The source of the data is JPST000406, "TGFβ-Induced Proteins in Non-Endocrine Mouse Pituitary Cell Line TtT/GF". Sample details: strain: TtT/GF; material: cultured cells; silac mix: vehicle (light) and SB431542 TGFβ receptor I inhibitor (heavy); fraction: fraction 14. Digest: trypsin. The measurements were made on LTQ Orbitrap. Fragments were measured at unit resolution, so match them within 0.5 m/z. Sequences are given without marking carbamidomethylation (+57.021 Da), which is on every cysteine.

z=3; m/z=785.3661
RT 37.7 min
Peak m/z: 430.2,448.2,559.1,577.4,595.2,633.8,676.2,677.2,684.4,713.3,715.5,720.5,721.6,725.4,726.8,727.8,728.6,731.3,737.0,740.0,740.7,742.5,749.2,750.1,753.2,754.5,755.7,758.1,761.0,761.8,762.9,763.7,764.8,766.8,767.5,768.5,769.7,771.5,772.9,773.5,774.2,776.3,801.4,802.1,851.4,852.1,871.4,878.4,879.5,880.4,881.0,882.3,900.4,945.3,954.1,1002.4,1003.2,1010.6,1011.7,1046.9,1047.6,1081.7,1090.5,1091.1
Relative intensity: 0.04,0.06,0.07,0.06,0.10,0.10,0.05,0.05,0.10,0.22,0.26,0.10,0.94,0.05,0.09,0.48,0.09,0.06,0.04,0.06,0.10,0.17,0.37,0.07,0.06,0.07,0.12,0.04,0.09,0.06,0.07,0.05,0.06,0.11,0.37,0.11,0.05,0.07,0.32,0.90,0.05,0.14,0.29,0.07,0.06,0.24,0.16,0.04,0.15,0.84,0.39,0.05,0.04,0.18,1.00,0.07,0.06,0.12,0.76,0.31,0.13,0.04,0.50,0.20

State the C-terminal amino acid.
Lysine, i.e. K.

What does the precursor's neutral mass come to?
A neutral mass of 2353.076 Da follows from (m/z − 1.00728) × 3.

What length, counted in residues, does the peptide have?
The peptide is 23 residues long.

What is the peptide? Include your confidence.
{"SSSADFGTFSTSQSHQTASTVSK[+6.0201]": "99%"}

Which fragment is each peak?
y12++ 633.8, y13++ +T 684.4, y15++ +FS 801.4, y16++ +T 852.1, y17++ +G 880.4, y18++ +F 954.1, y19++ +D 1011.7, y20++ +A 1046.9, y21++ +S 1090.5, b5+ 448.2, b6+ +F 595.2, b8+ +GT 753.2, b9+ +F 900.4, b5-H2O+ 430.2, b9-H2O+ 882.3, y14++ or y21+++ 727.8

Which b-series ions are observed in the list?
b5, b6, b8 and b9.

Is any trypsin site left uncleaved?
There are none.

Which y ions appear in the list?
y12, y13, y15, y16, y17, y18, y19, y20 and y21.